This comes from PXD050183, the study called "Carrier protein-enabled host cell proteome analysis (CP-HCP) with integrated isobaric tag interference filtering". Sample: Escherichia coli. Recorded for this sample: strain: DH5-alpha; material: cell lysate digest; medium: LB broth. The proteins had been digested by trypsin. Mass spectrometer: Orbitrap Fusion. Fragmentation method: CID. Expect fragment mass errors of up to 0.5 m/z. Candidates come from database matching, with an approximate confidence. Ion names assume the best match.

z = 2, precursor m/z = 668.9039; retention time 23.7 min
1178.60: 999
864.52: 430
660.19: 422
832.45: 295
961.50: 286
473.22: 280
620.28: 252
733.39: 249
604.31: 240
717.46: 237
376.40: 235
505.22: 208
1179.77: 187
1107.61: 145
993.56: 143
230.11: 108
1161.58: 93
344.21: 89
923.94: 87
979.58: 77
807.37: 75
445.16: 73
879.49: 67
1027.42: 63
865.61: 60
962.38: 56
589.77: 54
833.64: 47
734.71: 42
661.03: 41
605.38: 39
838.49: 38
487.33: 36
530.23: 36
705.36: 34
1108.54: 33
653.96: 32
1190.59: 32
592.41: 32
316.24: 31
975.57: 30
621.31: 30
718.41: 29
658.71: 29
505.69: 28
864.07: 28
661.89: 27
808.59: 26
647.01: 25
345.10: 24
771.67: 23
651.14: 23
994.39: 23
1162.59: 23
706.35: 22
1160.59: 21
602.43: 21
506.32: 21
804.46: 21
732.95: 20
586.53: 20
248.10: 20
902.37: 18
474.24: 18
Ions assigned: y1 +K[TMT6plex] 376.40 | y2 +E 505.22 | y3 +V 604.31 | y4 +L 717.46 | y5 +F 864.52 | y6 +E 993.56 | b1 +[TMT6plex]-N 344.21 | b2 +E 473.22 | b3 +F 620.28 | b4 +L 733.39 | b5 +V 832.45 | b6 +E 961.50 | y2-H2O 487.33 | y6-H2O 975.57 | b3-H2O 602.43 | a1 316.24 | a2 445.16 | a3 592.41 | a4 705.36 | a5 804.46 | precursor-H2O^2+ 660.19 | b2 isotope 474.24 | y3 isotope 605.38 | b3 isotope 621.31 | y4 isotope 718.41 | b5 isotope 833.64 | y5 isotope 865.61 | b6 isotope 962.38 | y6 isotope 994.39
Match: [TMT6plex]-NEFLVEK[TMT6plex]
Estimated probability: 0.99
Precursor error: +9.6 ppm | From protein: 4-deoxy-L-threo-5-hexosulose-uronate ketol-isomerase (kduI, Q8X6I8) | Position in protein: 22-28 | Measured neutral mass: 1335.793 Da | Order taken from the database: none